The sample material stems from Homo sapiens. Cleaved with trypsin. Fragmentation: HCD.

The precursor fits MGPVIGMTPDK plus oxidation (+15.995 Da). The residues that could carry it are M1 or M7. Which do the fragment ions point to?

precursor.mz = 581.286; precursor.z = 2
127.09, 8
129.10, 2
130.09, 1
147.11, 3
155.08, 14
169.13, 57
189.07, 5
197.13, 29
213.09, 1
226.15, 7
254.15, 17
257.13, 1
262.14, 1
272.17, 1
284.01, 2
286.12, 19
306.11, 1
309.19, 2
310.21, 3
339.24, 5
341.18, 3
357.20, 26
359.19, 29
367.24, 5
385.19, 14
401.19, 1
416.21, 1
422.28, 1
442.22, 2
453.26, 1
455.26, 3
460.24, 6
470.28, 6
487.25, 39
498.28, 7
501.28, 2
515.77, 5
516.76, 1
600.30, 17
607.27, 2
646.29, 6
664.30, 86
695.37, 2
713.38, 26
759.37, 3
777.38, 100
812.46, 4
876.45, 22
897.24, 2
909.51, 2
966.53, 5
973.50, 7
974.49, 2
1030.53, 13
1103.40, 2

M7 fits y9 2+ at 487.25, y6 at 664.30 and y7 at 777.38; the alternative, M1, fails to. The modification is placed on M7, which gives MGPVIGM[Oxidation]TPDK.

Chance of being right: 0.99
Peak assignments:
* 127.09 = internal GP-CO
* 129.10 = y1-H2O
* 130.09 = y1-NH3
* 147.11 = y1
* 155.08 = internal GP
* 169.13 = internal PV-CO
* 189.07 = b2
* 197.13 = internal PV
* 213.09 = internal PD
* 254.15 = internal GPV
* 262.14 = y2
* 286.12 = b3
* 310.21 = internal PVI
* 341.18 = y3-H2O
* 357.20 = a4
* 359.19 = y3
* 367.24 = internal GPVI
* 385.19 = b4
* 455.26 = y9-CH4SO 2+
* 460.24 = y4
* 470.28 = a5
* 487.25 = y9 2+
* 498.28 = b5
* 515.77 = y10 2+
* 600.30 = y6-CH4SO
* 607.27 = y5
* 646.29 = y6-H2O
* 664.30 = y6
* 713.38 = y7-CH4SO
* 759.37 = y7-H2O
* 777.38 = y7
* 812.46 = y8-CH4SO
* 876.45 = y8
* 909.51 = y9-CH4SO
* 966.53 = y10-CH4SO
* 973.50 = y9
* 1030.53 = y10